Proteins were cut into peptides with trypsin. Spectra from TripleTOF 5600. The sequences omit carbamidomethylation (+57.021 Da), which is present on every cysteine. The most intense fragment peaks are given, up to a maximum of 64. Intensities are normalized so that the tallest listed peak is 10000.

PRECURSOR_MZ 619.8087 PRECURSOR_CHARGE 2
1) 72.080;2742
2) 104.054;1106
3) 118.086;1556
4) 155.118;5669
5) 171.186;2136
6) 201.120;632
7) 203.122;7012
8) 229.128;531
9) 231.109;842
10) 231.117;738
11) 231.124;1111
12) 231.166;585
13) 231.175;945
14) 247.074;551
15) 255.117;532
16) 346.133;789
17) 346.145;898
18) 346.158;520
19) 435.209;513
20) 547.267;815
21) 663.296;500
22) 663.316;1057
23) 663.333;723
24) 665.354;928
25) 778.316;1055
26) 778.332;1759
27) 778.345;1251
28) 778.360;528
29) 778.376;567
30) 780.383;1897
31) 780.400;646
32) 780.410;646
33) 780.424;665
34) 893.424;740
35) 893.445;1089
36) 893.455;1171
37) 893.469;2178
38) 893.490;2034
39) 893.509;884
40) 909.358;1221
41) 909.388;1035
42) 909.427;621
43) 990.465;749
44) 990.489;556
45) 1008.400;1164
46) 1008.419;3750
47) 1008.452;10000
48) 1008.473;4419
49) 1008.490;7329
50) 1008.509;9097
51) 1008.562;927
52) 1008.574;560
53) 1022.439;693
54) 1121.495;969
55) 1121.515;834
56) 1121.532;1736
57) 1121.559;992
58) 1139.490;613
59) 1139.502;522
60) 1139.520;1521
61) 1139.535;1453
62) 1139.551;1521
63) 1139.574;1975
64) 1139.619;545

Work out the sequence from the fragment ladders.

Precursor: m/z 619.8087; charge: 2+; neutral mass: 1237.603 Da.

y ladder, read from the C-terminal end, beginning with water plus a proton (19.018):
y1 118.086: +99.068 = V
y2 231.166: +113.080 = L/I
y? 665.354: +434.188 = a stretch that the mass alone does not identify
y? 780.383: +115.029 = D
y? 893.469: +113.086 = L/I
y? 1008.509: +115.040 = D
y? 1139.535: +131.026 = M
How far from the last y ion to MH+? 99.08 = V

For the b series, read from the N-terminus and start from a proton (1.007):
b2 231.117: +230.110 = a gap (could be E + T, or M + V, in either order)
b3 346.145: +115.028 = D
b? 893.424: +547.279 = a stretch that the mass alone does not identify
b? 1008.452: +115.028 = D
b? 1121.532: +113.080 = L/I
Mass difference, last b ion to MH+ minus H2O: 99.07 = V

Given the precursor mass, the b ion at 893.424 and the y ion at 665.354 break bonds that are 319.16 apart: a gap (could be R + Y, in either order)

Partial sequence: VMDLD[319.16 Da]DLV. Leu and Ile weigh the same, so both are written L.

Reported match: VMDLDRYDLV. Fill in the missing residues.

319.16 = RY (calculated 319.164)
Calculated mass 1237.601 Da; observed 1237.603 Da.

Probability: 0.99
Interpreted peaks:
| m/z | ion |
|---|---|
| 118.086 | y1 |
| 231.166 | y2 |
| 665.354 | y5 |
| 780.383 | y6 |
| 893.469 | y7 |
| 1008.509 | y8 |
| 1139.535 | y9 |
| 231.117 | b2 |
| 346.145 | b3 |
| 893.424 | b7 |
| 1008.452 | b8 |
| 1121.532 | b9 |
| 990.489 | y8-H2O |
| 203.122 | a2 |
| 247.074 | internal MD |
| 72.080 | immonium V |
| 104.054 | immonium M |